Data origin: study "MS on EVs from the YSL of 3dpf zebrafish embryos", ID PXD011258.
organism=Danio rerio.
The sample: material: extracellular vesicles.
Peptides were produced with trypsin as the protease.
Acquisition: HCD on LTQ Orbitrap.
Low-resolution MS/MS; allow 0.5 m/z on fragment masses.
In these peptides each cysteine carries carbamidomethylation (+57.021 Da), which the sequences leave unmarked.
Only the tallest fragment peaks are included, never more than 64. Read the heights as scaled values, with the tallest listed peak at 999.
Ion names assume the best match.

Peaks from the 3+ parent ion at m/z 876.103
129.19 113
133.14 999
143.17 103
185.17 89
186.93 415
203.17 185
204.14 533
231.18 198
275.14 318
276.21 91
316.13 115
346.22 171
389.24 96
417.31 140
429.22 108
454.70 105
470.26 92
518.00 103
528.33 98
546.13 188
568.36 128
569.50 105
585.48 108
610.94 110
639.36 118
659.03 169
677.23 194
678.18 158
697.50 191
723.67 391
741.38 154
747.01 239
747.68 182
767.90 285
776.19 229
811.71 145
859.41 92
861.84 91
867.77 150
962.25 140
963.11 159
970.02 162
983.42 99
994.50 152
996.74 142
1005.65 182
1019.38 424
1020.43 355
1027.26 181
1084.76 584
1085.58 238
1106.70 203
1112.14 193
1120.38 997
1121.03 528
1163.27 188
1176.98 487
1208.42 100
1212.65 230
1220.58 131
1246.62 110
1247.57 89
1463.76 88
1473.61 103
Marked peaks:
133.14  y(1)
204.14  y(2)
275.14  y(3)
861.84  y(16)++
231.18  b(2)
346.22  b(3)
417.31  b(4)
546.13  b(5)
677.23  b(6)
776.19  b(7)
1019.38  b(9)
1027.26  b(18)++
1084.76  b(19)++
723.67  b(19)+++
1120.38  b(20)++
1176.98  b(21)++
203.17  a(2)
747.01  y(14)-H2O++ or b(20)+++
Peptide: TEDAEMVKDPELNKPLLEDAIAAN - 0.99
Modifications: none | Chemical formula: C112H184N28O42S | Bond coverage: 14 of 23 | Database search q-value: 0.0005 | Neutral mass: 2625.287 Da | Order not shown by the fragments: T1-E2, P10-E18